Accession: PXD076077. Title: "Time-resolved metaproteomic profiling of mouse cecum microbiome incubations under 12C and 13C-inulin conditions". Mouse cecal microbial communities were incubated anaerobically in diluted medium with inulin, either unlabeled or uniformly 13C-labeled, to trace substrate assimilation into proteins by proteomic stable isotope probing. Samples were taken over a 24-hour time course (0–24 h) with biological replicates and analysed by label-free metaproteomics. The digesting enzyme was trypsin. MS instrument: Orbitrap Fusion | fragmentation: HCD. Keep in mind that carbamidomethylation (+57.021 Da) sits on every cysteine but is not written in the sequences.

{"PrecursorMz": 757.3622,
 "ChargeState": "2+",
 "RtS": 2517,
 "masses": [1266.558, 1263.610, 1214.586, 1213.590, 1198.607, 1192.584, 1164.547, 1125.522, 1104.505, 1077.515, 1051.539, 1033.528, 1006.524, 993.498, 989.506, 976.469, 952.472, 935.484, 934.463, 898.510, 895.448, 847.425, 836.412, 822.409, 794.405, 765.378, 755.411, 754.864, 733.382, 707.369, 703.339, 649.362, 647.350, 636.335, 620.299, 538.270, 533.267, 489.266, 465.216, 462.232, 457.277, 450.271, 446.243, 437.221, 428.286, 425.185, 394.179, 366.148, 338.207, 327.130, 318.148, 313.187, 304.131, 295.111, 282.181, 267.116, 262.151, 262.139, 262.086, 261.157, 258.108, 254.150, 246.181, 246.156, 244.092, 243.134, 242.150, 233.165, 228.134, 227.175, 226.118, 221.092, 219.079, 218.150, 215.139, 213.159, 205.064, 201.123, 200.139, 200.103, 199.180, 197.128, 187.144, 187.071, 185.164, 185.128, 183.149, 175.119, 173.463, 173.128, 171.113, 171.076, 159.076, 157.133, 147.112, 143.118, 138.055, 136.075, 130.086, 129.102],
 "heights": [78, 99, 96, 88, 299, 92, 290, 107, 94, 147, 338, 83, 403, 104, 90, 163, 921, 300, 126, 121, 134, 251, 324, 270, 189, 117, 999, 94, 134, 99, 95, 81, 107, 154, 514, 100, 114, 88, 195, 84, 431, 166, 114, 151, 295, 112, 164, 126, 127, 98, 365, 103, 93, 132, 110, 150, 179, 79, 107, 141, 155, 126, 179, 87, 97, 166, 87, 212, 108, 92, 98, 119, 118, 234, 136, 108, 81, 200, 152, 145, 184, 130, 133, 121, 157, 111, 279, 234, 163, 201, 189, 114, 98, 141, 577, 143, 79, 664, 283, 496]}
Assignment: YGTGEAVAFENIDK
Confidence in the match: confident
Modified residues: none
Formula: C67H100N16O24
Calculated monoisotopic mass: 1512.7096 Da
Share of listed intensity explained: 20%
Cleavages seen: 9 of 13
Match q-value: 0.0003
Observed mass: 1512.710 Da
Peaks accounted for: 136.075 = immonium Y | 147.112 = y1 | 129.102 = y1-H2O | 1006.524 = y9 | 836.412 = y7 | 935.484 = y8 | 130.086 = y1-NH3 | 221.092 = b2 | 765.378 = y6 | 304.131 = b3-H2O | 1192.584 = y11 | 489.266 = y4 | 262.139 = y2